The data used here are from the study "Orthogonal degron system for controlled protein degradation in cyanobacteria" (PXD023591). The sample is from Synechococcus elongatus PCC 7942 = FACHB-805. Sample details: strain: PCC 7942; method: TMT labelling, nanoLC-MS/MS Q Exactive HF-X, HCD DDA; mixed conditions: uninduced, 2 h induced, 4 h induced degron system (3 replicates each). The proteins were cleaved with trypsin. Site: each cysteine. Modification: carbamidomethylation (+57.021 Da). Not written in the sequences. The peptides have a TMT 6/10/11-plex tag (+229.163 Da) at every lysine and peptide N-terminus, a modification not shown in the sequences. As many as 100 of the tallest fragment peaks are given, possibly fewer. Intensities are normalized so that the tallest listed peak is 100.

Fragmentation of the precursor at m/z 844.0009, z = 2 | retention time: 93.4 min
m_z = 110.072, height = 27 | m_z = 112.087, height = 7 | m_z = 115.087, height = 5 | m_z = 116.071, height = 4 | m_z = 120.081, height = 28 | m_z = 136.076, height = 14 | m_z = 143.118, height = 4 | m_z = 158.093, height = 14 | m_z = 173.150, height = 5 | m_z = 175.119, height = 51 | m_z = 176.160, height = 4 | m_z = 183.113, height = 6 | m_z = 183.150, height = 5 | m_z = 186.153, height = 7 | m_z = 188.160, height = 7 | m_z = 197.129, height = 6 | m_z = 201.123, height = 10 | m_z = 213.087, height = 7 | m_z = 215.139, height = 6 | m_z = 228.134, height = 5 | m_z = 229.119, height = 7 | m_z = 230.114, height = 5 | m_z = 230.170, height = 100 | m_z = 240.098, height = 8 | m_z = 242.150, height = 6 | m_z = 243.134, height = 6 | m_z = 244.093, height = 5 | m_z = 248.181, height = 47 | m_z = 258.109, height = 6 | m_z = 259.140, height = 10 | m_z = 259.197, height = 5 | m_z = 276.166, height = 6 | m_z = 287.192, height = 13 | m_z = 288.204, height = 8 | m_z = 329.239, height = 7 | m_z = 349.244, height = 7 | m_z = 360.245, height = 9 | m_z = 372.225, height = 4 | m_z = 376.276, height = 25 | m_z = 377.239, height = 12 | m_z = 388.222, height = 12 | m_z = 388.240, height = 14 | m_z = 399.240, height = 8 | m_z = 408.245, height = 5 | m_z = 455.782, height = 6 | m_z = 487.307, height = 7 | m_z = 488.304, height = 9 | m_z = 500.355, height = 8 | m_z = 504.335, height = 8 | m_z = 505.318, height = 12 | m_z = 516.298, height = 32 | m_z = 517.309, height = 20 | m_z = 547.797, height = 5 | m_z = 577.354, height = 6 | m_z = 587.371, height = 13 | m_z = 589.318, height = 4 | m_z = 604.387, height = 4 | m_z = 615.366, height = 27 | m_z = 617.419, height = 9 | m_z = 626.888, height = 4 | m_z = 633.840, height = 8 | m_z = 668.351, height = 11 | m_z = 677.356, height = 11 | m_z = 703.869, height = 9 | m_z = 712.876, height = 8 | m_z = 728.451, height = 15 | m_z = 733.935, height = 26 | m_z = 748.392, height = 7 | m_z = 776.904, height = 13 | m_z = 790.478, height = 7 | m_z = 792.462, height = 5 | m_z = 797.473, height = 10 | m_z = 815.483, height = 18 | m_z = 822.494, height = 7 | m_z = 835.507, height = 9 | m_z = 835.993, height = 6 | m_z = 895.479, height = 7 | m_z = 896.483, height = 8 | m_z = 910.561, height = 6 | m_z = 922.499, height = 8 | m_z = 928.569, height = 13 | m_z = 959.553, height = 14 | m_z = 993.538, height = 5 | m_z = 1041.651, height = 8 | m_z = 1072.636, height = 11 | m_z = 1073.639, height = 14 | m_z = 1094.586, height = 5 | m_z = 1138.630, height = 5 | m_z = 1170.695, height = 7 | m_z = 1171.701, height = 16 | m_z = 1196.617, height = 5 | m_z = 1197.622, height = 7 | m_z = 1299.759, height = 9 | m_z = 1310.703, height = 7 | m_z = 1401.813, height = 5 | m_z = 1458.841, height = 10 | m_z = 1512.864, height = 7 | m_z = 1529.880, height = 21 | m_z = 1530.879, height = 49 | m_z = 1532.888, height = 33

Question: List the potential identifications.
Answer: GTQVISLLEQLTR
Match confidence: 99%
Competing matches: none

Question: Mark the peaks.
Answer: {"imm. R-17": 112.087, "y1-17": 158.093, "y1": 175.119, "intact tag": 230.170, "y2-17": 259.140, "a1": 259.197, "y2": 276.166, "b1": 287.192, "a2": 360.245, "y3-17": 372.225, "b2": 388.240, "a3": 488.304, "b3": 516.298, "y4": 517.309, "y10-18^2+": 577.354, "a4": 587.371, "b4": 615.366, "b5": 728.451, "b6-18": 797.473, "b6": 815.483, "b7-18": 910.561, "b7": 928.569, "y8": 959.553, "b8": 1041.651, "y9": 1072.636, "y9 13C": 1073.639, "b9": 1170.695, "y10": 1171.701, "y11": 1299.759}

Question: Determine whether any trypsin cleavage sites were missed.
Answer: No, none.

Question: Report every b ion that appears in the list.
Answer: b1, b2, b3, b4, b5, b6, b7, b8 and b9.

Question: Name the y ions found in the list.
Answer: y1, y2, y4, y8, y9, y10 and y11.

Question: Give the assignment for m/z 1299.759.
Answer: That's y11 at m/z 1299.759, in other words the last 11 residues (QVISLLEQLTR), charge 1+.